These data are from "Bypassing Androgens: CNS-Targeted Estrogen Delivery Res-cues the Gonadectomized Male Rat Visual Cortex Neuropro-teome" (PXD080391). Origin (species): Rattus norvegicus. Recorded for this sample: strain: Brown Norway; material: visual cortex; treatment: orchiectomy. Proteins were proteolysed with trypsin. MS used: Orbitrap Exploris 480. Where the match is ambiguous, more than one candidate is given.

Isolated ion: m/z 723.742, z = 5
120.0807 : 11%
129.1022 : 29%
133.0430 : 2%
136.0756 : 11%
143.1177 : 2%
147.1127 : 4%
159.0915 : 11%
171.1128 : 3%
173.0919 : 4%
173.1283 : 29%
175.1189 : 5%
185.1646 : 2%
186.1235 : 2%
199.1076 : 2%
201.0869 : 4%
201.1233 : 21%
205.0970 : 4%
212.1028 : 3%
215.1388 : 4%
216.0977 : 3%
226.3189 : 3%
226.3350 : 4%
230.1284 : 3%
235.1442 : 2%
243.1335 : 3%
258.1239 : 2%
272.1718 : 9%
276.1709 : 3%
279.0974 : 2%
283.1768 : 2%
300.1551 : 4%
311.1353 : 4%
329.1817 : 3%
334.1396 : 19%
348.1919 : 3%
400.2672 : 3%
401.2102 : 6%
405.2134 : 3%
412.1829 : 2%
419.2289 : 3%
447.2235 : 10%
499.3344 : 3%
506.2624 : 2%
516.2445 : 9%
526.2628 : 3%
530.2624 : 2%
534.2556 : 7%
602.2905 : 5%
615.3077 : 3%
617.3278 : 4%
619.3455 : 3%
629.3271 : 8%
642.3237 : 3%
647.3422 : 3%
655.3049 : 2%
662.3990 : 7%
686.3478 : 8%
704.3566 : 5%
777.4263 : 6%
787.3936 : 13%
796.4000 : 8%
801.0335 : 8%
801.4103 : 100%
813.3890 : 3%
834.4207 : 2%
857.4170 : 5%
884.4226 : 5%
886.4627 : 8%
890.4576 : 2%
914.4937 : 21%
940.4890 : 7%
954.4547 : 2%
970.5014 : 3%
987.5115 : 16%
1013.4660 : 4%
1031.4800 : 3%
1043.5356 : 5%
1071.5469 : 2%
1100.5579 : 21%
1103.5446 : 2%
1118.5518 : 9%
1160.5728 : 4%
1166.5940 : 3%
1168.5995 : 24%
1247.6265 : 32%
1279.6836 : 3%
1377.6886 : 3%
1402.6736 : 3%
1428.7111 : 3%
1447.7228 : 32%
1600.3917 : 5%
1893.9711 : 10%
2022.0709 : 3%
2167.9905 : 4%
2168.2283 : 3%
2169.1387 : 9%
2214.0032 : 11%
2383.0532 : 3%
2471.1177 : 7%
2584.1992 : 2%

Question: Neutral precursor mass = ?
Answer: 3613.674 Da. Working: subtract the proton mass 1.00728 from the m/z, then multiply by 5.

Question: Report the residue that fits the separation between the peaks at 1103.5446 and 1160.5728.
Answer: With a residue mass of 57.0215, glycine (G) matches the gap of 57.0282.

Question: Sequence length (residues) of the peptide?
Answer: 29 residues long.

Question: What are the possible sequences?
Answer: EAQKYPNAELAWC(+57.02)QEEHKNQGYYDYVKPR - 0.99

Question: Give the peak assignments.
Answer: 175.1189 is y1; 272.1718 is y2; 400.2672 is y3; 499.3344 is y4; 662.3990 is y5; 777.4263 is y6; 940.4890 is y7; 1103.5446 is y8; 1160.5728 is y9; 1402.6736 is y11; 834.4207 is y13(2+); 2214.0032 is y17; 2471.1177 is y19; 2584.1992 is y20; 201.0869 is b2; 1031.4800 is b9; 516.2445 is b9(2+); 954.4547 is y15-H2O(2+); 2383.0532 is y18-NH3; 311.1353 is b3-H2O; 602.2905 is b5-H2O; 813.3890 is b7-H2O; 884.4226 is b8-H2O; 1013.4660 is b9-H2O; 173.0919 is a2; 133.0430 is Imm-C(cam); 136.0756 is Imm-Y; 159.0915 is Imm-W
Another precursor seems to contribute: GGTLMTVTGEVEPR/2 at m/z 723.87, with 216.0977 is b3; 329.1817 is b4; 629.3271 is y5; 686.3478 is y6; 787.3936 is y7; 886.4627 is y8; 987.5115 is y9; 1118.5518 is y10